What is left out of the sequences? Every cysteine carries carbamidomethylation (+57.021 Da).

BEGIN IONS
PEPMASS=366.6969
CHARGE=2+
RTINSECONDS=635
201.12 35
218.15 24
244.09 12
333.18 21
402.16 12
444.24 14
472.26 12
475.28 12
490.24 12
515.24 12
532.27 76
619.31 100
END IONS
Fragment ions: 218.15 = y2+ +AK, 532.27 = y5+ +AQD, 201.12 = b2+ +IS, 515.24 = b5+ +AQD, 244.09 = internal QD, 402.16 = internal SAQD
Sequences that fit:
* ISAQDAK - very likely, 95%
From protein: Enoyl-CoA hydratase, mitochondrial (Echs1, Q8BH95)
Location: 198-204
Organism: Mus musculus
Observed mass: 731.379 Da
Order taken from the database: I1-S2, A3-D5, A6-K7

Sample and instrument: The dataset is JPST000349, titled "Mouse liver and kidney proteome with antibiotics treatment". The sample comes from Mus musculus. Liver and kidney membrane fractions (crude and plasma membrane), digested and analysed on a TripleTOF 5600 in information-dependent acquisition mode. Sample conditions: material: liver. The protease used was trypsin. Acquisition instrument: TripleTOF 5600.